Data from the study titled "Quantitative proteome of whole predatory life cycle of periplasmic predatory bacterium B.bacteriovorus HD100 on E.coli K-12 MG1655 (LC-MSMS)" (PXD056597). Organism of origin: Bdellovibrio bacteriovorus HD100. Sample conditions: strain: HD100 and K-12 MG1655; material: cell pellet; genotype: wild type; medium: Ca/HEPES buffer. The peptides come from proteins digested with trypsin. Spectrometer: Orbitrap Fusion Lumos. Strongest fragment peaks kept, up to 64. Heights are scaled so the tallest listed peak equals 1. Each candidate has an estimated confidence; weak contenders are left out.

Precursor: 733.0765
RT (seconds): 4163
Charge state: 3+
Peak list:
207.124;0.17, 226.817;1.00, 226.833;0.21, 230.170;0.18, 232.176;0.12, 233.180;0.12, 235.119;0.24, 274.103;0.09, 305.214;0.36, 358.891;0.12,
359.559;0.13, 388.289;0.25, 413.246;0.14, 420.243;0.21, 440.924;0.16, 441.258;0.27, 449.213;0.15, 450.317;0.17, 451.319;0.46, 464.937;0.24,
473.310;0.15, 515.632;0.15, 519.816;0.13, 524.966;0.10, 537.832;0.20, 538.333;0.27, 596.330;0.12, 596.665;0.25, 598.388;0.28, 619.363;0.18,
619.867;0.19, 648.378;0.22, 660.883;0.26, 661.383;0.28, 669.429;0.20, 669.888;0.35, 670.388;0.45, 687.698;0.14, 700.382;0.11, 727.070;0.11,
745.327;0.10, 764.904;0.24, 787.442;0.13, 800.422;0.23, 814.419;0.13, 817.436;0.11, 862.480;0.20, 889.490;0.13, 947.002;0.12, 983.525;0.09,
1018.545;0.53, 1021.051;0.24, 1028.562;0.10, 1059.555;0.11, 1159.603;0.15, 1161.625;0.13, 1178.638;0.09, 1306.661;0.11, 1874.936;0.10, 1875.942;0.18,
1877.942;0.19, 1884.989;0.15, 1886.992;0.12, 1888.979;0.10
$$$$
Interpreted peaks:
* 451.319 = y1 +K[+304.2071]
* 598.388 = y2 +F
* 669.429 = y3 +A
* 1028.562 = y6 +TEE
* 1159.603 = y7 +M
* 889.490 = y9(2+) +K[+304.2071]W
* 420.243 = b1 +[+304.2071]-D
* 519.816 = b3(2+) +K[+304.2071]W
* 700.382 = b6(2+) +MTE
* 764.904 = b7(2+) +E
* 800.422 = b8(2+) +A
* 727.070 = precursor-H2O(3+)
* 305.214 = tag ion
Top candidate: [+304.2071]-DK[+304.2071]WMTEEAFK[+304.2071]
Estimated probability: 0.99
Other possibilities: -
Elemental formula: C82[13C]21H160N16[15N]6O27S
Monoisotopic mass: 2196.2071 Da
Precursor mass error: +0.3 ppm
Cleavages seen: 7 of 9
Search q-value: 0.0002
Protein: PepSY domain-containing protein (Bd0091, Q6MRI8)
Taxon: Bdellovibrio bacteriovorus
Precursor neutral mass: 2196.208 Da
Order not shown by the fragments: K2-W3, T5-E6